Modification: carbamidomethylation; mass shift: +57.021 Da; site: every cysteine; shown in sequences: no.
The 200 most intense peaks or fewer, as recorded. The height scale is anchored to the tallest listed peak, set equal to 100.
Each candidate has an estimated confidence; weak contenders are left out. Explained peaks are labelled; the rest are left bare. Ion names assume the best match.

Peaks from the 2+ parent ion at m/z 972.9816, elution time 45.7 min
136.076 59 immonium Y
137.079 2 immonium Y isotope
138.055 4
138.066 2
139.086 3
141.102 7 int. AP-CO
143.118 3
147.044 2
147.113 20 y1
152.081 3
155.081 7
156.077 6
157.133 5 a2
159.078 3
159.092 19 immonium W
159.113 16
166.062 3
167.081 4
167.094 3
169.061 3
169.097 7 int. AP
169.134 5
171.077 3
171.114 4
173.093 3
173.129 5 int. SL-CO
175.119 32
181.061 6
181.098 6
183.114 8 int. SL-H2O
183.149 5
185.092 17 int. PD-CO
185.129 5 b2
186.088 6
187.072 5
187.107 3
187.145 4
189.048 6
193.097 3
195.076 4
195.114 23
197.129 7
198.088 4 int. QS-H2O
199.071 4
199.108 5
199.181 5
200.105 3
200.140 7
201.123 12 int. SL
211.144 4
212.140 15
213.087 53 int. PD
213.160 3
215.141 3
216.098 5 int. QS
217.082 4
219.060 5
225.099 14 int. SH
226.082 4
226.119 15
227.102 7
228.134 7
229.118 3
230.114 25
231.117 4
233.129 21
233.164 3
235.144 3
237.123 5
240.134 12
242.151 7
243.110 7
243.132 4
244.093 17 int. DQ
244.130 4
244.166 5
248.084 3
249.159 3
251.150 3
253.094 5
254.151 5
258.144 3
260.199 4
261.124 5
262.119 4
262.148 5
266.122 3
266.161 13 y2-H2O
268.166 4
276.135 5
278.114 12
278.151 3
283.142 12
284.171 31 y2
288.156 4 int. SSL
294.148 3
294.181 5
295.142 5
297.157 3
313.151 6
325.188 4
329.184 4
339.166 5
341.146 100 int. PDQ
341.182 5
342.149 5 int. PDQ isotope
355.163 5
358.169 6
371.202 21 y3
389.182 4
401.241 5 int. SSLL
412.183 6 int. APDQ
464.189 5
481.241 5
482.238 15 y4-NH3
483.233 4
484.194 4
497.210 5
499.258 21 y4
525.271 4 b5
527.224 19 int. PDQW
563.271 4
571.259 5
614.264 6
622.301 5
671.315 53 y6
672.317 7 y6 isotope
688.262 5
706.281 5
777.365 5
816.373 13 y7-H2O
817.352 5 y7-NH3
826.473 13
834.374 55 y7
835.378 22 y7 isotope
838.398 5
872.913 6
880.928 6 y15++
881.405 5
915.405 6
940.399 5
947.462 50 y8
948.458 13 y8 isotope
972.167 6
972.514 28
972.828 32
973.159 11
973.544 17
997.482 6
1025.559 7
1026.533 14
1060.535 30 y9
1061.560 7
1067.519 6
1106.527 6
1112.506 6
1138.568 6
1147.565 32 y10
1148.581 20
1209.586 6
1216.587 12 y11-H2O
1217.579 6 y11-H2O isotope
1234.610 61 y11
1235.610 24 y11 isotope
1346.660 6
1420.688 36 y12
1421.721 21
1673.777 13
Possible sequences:
#1 IAPDQWSSLLYGDQSHK (very high)
Explained intensity: 53%; Backbone bonds with an ion: 12 of 16; From protein: Roquin-1 (RC3H1, Q5TC82); Organism: Homo sapiens; Precursor neutral mass: 1943.949 Da

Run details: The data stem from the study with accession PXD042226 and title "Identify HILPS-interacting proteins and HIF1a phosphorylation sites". Sample source (organism): Homo sapiens. Recorded for this sample: material: in vitro kinase reaction (recombinant GST-HIF1a); treatment: kinase: PLK1 T210D (active). Enzymatic digestion was performed using trypsin. The mass spectrometer used was Q Exactive, with HCD as the fragmentation method.